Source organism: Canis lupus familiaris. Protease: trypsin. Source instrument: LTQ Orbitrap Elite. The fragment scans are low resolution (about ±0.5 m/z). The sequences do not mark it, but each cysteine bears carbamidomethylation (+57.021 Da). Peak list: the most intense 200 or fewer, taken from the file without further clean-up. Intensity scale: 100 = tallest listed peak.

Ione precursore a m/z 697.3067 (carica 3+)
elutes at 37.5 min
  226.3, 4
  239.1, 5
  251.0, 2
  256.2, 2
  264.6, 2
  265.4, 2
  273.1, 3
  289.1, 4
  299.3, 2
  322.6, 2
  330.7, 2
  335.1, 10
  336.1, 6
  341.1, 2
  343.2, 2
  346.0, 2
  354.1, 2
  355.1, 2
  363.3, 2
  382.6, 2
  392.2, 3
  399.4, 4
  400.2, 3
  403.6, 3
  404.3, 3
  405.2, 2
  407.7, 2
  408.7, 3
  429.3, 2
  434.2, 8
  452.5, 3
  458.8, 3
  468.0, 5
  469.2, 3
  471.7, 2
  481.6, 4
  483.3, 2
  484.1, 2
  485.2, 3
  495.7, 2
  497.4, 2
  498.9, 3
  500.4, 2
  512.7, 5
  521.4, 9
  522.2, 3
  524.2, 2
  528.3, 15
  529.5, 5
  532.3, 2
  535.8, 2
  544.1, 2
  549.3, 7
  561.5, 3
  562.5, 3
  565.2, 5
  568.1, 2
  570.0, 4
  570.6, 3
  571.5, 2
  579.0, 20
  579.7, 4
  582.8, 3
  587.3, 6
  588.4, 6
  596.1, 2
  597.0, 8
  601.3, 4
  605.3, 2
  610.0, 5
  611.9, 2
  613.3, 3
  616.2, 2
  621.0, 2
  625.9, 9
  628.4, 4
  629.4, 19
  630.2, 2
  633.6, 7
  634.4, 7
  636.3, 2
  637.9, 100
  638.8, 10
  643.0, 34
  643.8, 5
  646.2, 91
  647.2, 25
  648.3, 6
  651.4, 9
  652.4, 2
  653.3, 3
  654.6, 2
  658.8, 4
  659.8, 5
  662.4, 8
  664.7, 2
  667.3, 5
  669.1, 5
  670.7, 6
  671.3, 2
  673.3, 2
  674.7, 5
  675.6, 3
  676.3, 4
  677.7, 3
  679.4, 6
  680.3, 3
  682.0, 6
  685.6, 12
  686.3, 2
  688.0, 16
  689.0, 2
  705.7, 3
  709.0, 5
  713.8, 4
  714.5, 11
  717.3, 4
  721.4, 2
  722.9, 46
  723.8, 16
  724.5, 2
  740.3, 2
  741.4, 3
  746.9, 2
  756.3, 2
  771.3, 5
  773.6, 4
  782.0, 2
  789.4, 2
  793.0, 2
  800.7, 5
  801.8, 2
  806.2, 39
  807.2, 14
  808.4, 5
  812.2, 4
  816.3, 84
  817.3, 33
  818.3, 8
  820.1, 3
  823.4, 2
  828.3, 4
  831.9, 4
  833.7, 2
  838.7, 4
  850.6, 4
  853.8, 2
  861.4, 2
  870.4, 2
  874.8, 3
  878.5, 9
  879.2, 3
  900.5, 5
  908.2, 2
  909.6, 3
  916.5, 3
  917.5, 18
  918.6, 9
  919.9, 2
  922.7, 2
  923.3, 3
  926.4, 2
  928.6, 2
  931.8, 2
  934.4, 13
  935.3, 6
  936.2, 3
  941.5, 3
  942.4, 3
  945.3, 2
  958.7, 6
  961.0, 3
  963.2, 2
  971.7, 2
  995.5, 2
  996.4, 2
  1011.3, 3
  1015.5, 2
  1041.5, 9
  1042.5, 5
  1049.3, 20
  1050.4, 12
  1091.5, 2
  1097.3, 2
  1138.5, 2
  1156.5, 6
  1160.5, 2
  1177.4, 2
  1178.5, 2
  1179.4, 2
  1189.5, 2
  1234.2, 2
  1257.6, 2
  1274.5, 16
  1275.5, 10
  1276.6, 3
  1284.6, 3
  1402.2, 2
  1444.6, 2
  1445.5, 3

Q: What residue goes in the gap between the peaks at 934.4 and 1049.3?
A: The interval measures 114.9 and matches aspartate (D), residue mass 115.0.

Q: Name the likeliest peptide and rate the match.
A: VRSGQCQPQDQCPDVCR
Assignment confidence: 99%
Other contenders: none

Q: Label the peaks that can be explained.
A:
256.2	b2
335.1	y2
343.2	b3
434.2	y3
521.4	b9 2+
528.3	b5
529.5	b5 M+1
579.0	b10 2+
637.9	y10 2+
643.0	b11 2+
646.2	y5
647.2	y5 M+1
722.9	b12 2+
806.2	y6
807.2	y6 M+1
816.3	b7
817.3	b7 M+1
878.5	b15 2+
934.4	y7
935.3	y7 M+1
1041.5	b9
1042.5	b9 M+1
1049.3	y8
1050.4	y8 M+1
1156.5	b10
1177.4	y9
1178.5	y9 M+1
1274.5	y10
1275.5	y10 M+1
1284.6	b11
1444.6	b12

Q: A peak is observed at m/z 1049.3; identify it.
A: Assignment for m/z 1049.3: y8, i.e. the last 8 residues (DQCPDVCR), charge 1+.

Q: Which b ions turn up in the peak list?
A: b2, b3, b5, b7, b9, b10, b11, b12 and b15.